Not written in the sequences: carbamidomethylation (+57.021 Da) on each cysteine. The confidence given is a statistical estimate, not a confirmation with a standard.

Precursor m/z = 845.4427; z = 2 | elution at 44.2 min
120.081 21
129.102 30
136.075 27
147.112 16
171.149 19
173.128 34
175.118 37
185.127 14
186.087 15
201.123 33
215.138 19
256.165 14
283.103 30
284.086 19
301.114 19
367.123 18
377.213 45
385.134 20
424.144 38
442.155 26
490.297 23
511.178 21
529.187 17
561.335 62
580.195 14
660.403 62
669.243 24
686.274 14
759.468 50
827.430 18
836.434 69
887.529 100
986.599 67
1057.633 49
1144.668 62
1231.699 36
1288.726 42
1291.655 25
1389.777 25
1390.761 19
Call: QGDTGSSAVQVVALTTR
Assignment confidence: 99%
Competing matches: nothing close
Formula: C69H120N22O27 | Bond coverage: 14 of 16 | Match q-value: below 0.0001 | Protein: 30S ribosomal protein S15 (PHATRDRAFT_9411, B7FR18) | Organism: Phaeodactylum tricornutum | Observed mass: 1688.871 Da | Order not shown by the fragments: Q1-G2
Assigned peaks: y1 = 175.118, y3 = 377.213, y4 = 490.297, y5 = 561.335, y6 = 660.403, y7 = 759.468, y8 = 887.529, y9 = 986.599, y10 = 1057.633, y11 = 1144.668, y12 = 1231.699, y13 = 1288.726, y14 = 1389.777, b2 = 186.087, b3 = 301.114, b3-18 = 283.103, b3-17 = 284.086, b4-17 = 385.134, b5-17 = 442.155, b6-17 = 529.187, b8-18 = 686.274, prec-18(2+) = 836.434, int AL = 185.127, int LT = 215.138

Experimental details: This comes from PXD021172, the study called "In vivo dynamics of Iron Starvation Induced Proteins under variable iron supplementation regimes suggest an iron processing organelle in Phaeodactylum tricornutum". Biological source: Phaeodactylum tricornutum. Recorded for this sample: material: cells. Digestion was done with trypsin. The instrument was Q Exactive Plus.